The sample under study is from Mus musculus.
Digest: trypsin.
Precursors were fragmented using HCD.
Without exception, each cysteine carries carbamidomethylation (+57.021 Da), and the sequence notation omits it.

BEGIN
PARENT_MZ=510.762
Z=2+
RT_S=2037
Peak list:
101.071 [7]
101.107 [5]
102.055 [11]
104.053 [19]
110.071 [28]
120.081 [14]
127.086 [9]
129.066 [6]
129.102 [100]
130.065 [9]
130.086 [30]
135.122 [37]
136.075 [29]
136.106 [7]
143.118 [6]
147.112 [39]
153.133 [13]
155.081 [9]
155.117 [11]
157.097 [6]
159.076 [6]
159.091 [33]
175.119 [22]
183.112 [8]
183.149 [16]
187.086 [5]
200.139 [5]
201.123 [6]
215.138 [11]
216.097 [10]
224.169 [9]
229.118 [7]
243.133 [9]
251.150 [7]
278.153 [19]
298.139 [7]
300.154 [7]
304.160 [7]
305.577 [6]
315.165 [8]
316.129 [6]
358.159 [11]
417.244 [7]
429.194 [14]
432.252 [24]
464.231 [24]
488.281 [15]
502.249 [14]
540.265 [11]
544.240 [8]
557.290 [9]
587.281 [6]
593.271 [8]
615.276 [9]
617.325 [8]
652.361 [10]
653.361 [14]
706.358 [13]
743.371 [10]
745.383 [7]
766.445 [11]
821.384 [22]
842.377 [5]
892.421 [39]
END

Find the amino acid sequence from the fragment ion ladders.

The precursor at m/z 510.762 with charge 2+ has a neutral mass of 1019.509 Da.

In the y series, reading runs from the C-terminus and begins at water plus a proton (19.018):
y1 147.112: +128.094 = K
y2 278.153: +131.041 = M
y3 464.231: +186.078 = W
y4 593.271: +129.040 = E
y5 706.358: +113.087 = L/I
y6 821.384: +115.026 = D
y7 892.421: +71.037 = A
Delta (MH+ - last y): 128.10 = K

Beginning at a proton (1.007), read the b ions from the N-terminus:
b2 200.139: +199.132 = a gap consistent with A + K
b3 315.165: +115.026 = D
b5 557.290: +242.125 = a gap consistent with E + L/I, or K + N
b6 743.371: +186.081 = W
Subtract the last b ion from the whole peptide (MH+, less water): 259.14 = a gap consistent with K + M

The match is KADLEWMK (calculated mass 1019.511 Da). The mass differences alone cannot distinguish L from I.

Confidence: near certain
Fragment matches: y1-18 at 129.102; y7 at 892.421; y1 at 147.112; W immonium at 159.091; y1-17 at 130.086; y3 at 464.231; y6 at 821.384; y2 at 278.153; M immonium at 104.053; b7-17(2+) at 429.194; precursor-17(2+) at 502.249; y5 at 706.358; E immonium at 102.055; internal-DLE at 358.159; b5-17 at 540.265; b6 at 743.371; b5 at 557.290; b2-17 at 183.112; b3 at 315.165; internal-DLEW at 544.240; y4 at 593.271; b3-17 at 298.139; internal-ADL at 300.154; b2 at 200.139; a1 at 101.107